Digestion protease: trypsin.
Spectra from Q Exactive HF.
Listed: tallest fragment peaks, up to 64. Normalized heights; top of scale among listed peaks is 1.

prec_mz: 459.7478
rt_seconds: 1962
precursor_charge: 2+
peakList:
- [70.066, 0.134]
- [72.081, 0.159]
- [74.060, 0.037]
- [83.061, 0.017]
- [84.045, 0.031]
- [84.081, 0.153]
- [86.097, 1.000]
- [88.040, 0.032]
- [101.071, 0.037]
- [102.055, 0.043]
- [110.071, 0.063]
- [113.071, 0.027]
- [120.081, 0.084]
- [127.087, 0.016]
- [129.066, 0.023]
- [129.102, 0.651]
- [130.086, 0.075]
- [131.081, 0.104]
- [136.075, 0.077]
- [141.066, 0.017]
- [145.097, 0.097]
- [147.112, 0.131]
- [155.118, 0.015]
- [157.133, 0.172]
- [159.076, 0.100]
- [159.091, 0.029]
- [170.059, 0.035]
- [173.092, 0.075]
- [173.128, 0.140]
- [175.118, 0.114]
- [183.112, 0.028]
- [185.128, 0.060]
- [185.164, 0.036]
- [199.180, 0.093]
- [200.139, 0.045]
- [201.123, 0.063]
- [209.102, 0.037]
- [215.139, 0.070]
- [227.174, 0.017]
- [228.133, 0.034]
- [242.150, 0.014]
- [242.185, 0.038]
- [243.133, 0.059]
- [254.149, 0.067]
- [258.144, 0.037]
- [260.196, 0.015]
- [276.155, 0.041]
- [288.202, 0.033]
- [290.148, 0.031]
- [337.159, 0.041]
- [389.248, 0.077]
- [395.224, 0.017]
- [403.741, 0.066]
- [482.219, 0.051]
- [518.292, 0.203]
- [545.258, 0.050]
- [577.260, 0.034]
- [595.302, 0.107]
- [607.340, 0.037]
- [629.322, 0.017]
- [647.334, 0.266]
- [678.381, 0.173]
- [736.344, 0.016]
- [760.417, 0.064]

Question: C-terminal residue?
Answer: R, arginine.

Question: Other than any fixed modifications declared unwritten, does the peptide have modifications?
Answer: None.

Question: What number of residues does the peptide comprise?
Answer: 8 residues long.

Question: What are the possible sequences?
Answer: ASLEETIR
Assignment confidence: 99%

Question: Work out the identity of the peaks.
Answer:
| m/z | ion |
|---|---|
| 175.118 | y1+ |
| 288.202 | y2+ |
| 389.248 | y3+ |
| 518.292 | y4+ |
| 647.334 | y5+ |
| 760.417 | y6+ |
| 159.076 | b2+ |
| 629.322 | y5-H2O+ |
| 141.066 | b2-H2O+ |
| 254.149 | b3-H2O+ |
| 131.081 | a2+ |
| 74.060 | imm. T |
| 84.045 | imm. E-H2O |
| 86.097 | imm. L/I |
| 102.055 | imm. E |

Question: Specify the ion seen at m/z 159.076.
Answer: You are looking at b2+ at m/z 159.076, which corresponds to the first 2 residues (AS), charge 1+.

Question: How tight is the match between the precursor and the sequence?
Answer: The mass error is -0.8 ppm, as the calculated m/z is 459.7482.

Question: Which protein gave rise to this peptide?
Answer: Gag-like protein (100680304, A0A7M7TEI6), residues 57 to 64.